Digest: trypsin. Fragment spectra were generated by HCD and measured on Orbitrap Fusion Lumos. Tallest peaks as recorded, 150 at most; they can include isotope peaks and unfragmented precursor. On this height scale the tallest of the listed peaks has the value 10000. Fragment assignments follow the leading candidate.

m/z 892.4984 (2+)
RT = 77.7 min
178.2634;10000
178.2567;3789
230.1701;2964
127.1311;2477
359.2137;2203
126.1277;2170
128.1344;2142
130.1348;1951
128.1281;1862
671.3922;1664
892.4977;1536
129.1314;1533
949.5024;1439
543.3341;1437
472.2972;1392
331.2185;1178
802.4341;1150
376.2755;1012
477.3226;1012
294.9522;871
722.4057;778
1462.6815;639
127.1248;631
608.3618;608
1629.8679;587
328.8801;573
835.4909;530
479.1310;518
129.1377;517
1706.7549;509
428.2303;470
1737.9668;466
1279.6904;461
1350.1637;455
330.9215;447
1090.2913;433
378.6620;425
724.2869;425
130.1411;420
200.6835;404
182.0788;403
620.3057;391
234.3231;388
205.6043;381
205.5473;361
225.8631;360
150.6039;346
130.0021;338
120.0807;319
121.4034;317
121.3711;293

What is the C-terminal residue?
Lysine, K.

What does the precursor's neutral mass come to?
The m/z less the proton mass (1.00728), all multiplied by 2, is 1782.982 Da.

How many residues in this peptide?
11 residues in total.

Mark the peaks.
376.2755 (y1 +K[+229.1629]) | 477.3226 (y2 +T) | 608.3618 (y3 +M) | 722.4057 (y4 +N) | 835.4909 (y5 +L) | 359.2137 (b1 +[+229.1629]-E) | 472.2972 (b2 +I) | 543.3341 (b3 +A) | 671.3922 (b4 +Q) | 802.4341 (b5 +M) | 949.5024 (b6 +F) | 331.2185 (a1) | 892.4977 (prec²⁺) | 120.0807 (imm(F)) | 230.1701 (intact tag) | 126.1277 (tag reporter) | 127.1248 (tag reporter) | 127.1311 (tag reporter) | 128.1281 (tag reporter) | 128.1344 (tag reporter) | 129.1314 (tag reporter) | 129.1377 (tag reporter) | 130.1348 (tag reporter) | 130.1411 (tag reporter)

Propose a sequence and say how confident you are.
[+229.1629]-EIAQMFLNMTK[+229.1629]
Confidence: high
Close rivals: none in contention